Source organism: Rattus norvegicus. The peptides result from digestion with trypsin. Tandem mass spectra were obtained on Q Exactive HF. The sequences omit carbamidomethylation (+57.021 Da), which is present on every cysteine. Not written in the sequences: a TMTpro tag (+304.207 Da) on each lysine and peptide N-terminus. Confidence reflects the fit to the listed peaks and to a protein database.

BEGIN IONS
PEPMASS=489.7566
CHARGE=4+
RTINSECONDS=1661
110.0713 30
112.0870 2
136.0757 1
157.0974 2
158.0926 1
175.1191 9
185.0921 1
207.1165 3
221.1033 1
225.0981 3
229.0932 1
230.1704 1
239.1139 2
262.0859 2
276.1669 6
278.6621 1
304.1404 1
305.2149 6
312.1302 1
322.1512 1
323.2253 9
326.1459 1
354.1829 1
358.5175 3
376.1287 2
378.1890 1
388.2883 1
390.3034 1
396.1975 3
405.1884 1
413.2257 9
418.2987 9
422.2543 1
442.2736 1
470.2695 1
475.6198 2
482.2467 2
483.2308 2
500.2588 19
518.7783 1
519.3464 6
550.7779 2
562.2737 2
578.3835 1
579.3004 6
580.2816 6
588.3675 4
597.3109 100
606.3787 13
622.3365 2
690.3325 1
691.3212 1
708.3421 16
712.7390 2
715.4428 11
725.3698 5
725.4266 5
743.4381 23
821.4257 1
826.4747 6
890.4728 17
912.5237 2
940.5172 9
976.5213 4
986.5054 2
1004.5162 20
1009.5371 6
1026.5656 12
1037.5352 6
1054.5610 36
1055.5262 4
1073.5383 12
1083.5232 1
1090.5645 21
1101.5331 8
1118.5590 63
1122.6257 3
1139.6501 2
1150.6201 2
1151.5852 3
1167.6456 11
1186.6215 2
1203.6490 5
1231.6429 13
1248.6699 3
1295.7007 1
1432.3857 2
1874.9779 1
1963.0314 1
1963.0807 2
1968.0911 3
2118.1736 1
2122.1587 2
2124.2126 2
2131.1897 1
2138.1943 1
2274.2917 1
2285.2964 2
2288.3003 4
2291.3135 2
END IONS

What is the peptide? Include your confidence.
LTSHM(+15.99)NNLQPSHTR
Conf.: 99%
Alternative assignments: -

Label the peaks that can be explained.
immonium H 110.07; immonium R-NH3 112.09; internal PS-CO 157.10; y1-NH3+ 158.09; y1+ 175.12; internal PS 185.09; y3++ 207.12; internal HT-H2O 221.10; internal SH 225.10; internal NN 229.09; internal HT 239.11; internal M(+15.99)N 262.09; y2+ 276.17; internal PSH-H2O 304.14; whole tag 305.21; internal PSH 322.15; internal TSH 326.15; y6-H2O++ 354.18; internal M(+15.99)NN 376.13; a1+ 390.30; y3-NH3+ 396.20; y3+ 413.23; b1+ 418.30; y4-H2O+ 482.25; y4-NH3+ 483.23; y4+ 500.26; b2+ 519.35; b7-H2O++ 550.78; a3+ 578.38; y5-H2O+ 579.30; y5-NH3+ 580.28; b3-H2O+ 588.37; y5+ 597.31; b3+ 606.38; y6-NH3+ 708.34; a4+ 715.44; y6+ 725.37; b4-H2O+ 725.43; b4+ 743.44; y7-NH3+ 821.43; b5-CH4SO+ 826.47; b5+ 890.47; b6-CH4SO+ 940.52; a6+ 976.52; b6-H2O+ 986.51; b6+ 1004.52; b7-CH4SO+ 1054.56; a7+ 1090.56; b7-NH3+ 1101.53; b7+ 1118.56; b8-CH4SO+ 1167.65; a8+ 1203.65; b8+ 1231.64; b9-CH4SO+ 1295.70

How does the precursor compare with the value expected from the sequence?
Theoretical m/z 489.7565; mass error +0.3 ppm.

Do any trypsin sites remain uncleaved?
No missed cleavages.